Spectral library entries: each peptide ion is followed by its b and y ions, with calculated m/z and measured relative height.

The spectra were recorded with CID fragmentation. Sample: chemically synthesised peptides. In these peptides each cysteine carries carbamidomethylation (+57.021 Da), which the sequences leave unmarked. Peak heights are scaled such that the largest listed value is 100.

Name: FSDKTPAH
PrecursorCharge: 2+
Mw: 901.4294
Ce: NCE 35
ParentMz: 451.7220
mz: [156.077, 213.111, 227.114, 235.108, 277.158, 324.167, 334.672, 350.135, 374.187, 378.188, 425.214, 478.230, 553.309, 579.277, 668.336, 747.367, 755.368]
intensity: [76, 3, 10, 17, 10, 31, 31, 28, 76, 69, 55, 17, 21, 17, 59, 100, 24]
assignment: ["y1", "y4(2+)", "y2", "b2", "y5(2+)", "y3", "y6(2+)", "b3", "b7(2+)", "y7(2+)", "y4", "b4", "y5", "b5", "y6", "b7", "y7"]

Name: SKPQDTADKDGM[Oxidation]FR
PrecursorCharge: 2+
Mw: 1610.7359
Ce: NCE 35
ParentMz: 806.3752
mz: [526.244, 556.273, 586.256, 641.271, 657.320, 698.812, 762.859, 769.366, 843.384, 884.393, 955.430, 971.479, 1056.478, 1086.506, 1171.505, 1396.616]
intensity: [12, 4, 1, 4, 2, 100, 2, 13, 9, 3, 2, 2, 8, 7, 4, 4]
assignment: ["y4", "b5", "y10(2+)", "y5", "b6", "y12(2+)", "y13(2+)", "y6", "b8", "y7", "y8", "b9", "y9", "b10", "y10", "y12"]

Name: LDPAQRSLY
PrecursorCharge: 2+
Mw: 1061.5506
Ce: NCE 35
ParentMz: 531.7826
mz: [182.081, 229.118, 417.727, 441.246, 475.241, 538.298, 666.357, 737.394, 768.400, 834.447, 881.484]
intensity: [5, 3, 100, 23, 2, 2, 3, 2, 1, 10, 4]
assignment: ["y1", "b2", "y7(2+)", "b8(2+)", "y8(2+)", "y4", "y5", "y6", "b7", "y7", "b8"]

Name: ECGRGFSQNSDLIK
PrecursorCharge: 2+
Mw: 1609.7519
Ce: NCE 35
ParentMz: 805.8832
mz: [260.197, 290.081, 373.281, 409.224, 452.740, 461.695, 488.308, 503.203, 518.717, 526.275, 554.785, 560.225, 562.233, 575.340, 619.746, 632.836, 661.347, 676.288, 689.383, 707.293, 732.830, 741.362, 794.325, 817.441, 904.473, 922.384, 1036.427, 1051.542, 1108.563, 1123.458, 1238.485, 1321.686, 1351.570, 1464.654]
intensity: [16, 2, 38, 1, 2, 1, 10, 14, 1, 3, 3, 4, 2, 12, 45, 4, 20, 34, 43, 27, 18, 100, 11, 3, 36, 22, 16, 4, 20, 9, 93, 3, 54, 56]
assignment: ["y2", "b2", "y3", "y7(2+)", "y8(2+)", "b8(2+)", "y4", "b4", "b9(2+)", "y9(2+)", "y10(2+)", "b5", "b10(2+)", "y5", "b11(2+)", "y11(2+)", "y12(2+)", "b12(2+)", "y6", "b6", "b13(2+)", "y13(2+)", "b7", "y7", "y8", "b8", "b9", "y9", "y10", "b10", "b11", "y12", "b12", "b13"]

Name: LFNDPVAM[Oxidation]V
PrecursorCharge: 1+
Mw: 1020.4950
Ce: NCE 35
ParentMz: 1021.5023
mz: [336.159, 490.230, 532.280, 587.282, 647.307, 686.351, 757.388, 761.350, 904.423, 908.418]
intensity: [5, 9, 75, 2, 15, 40, 68, 13, 100, 2]
assignment: ["y3", "b4", "y5", "b5", "y6", "b6", "b7", "y7", "b8", "y8"]

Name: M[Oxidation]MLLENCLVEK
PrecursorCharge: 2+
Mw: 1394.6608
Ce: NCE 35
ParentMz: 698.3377
mz: [276.155, 279.083, 375.224, 392.167, 488.308, 505.251, 559.300, 634.294, 648.339, 748.337, 762.381, 891.424, 908.367, 1004.508, 1021.452, 1117.592, 1120.520, 1248.633, 1249.562]
intensity: [8, 23, 11, 62, 6, 16, 4, 13, 11, 3, 38, 76, 2, 100, 5, 43, 12, 2, 7]
assignment: ["y2", "b2", "y3", "b3", "y4", "b4", "y9(2+)", "b5", "y5", "b6", "y6", "y7", "b7", "y8", "b8", "y9", "b9", "y10", "b10"]

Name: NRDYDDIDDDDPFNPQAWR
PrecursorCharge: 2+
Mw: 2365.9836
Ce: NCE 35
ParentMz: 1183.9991
mz: [386.178, 657.347, 664.269, 771.390, 779.295, 855.829, 892.380, 1007.406, 1015.511, 1122.433, 1126.978, 1130.538, 1237.460, 1245.565, 1352.487, 1360.592, 1475.619, 1588.703, 1703.730, 1710.651, 1981.820]
intensity: [1, 4, 11, 1, 14, 2, 1, 16, 100, 17, 1, 22, 19, 12, 63, 15, 1, 14, 11, 3, 3]
assignment: ["b3", "y5", "b5", "y6", "b6", "b14(2+)", "b7", "b8", "y8", "b9", "y18(2+)", "y9", "b10", "y10", "b11", "y11", "y12", "y13", "y14", "b14", "y16"]

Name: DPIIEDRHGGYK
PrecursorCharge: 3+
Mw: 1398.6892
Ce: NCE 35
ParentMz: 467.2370
mz: [213.087, 326.171, 359.193, 416.707, 424.219, 439.255, 481.228, 537.770, 568.298, 594.312, 627.299, 642.838, 683.325]
intensity: [9, 20, 22, 30, 6, 7, 26, 100, 4, 83, 7, 7, 4]
assignment: ["b2", "b3", "y6(2+)", "y7(2+)", "y4", "b4", "y8(2+)", "y9(2+)", "b5", "y10(2+)", "b11(2+)", "y11(2+)", "b6"]

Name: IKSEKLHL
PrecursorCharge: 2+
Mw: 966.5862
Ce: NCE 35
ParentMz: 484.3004
mz: [242.186, 269.161, 329.218, 363.711, 382.245, 418.753, 427.758, 458.261, 510.340, 586.356, 639.382, 699.440, 726.414, 836.499, 854.509]
intensity: [20, 8, 2, 1, 4, 52, 93, 6, 6, 2, 6, 4, 100, 2, 3]
assignment: ["b2", "y2", "b3", "y6(2+)", "y3", "b7(2+)", "y7(2+)", "b4", "y4", "b5", "y5", "b6", "y6", "b7", "y7"]

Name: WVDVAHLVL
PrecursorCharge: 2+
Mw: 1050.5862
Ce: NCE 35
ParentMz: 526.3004
mz: [231.170, 241.160, 286.155, 344.254, 383.727, 401.182, 411.219, 460.753, 481.313, 500.250, 552.350, 571.287, 651.419, 708.346, 766.446, 821.430, 865.514, 920.499]
intensity: [5, 17, 28, 2, 3, 7, 12, 100, 9, 6, 9, 2, 8, 4, 74, 17, 3, 33]
assignment: ["y2", "y4(2+)", "b2", "y3", "y7(2+)", "b3", "b7(2+)", "b8(2+)", "y4", "b4", "y5", "b5", "y6", "b6", "y7", "b7", "y8", "b8"]

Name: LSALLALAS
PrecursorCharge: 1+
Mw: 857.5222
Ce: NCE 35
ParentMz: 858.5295
mz: [385.245, 474.292, 498.329, 569.366, 587.376, 682.450, 753.487]
intensity: [2, 2, 5, 36, 1, 55, 100]
assignment: ["b4", "y5", "b5", "b6", "y6", "b7", "b8"]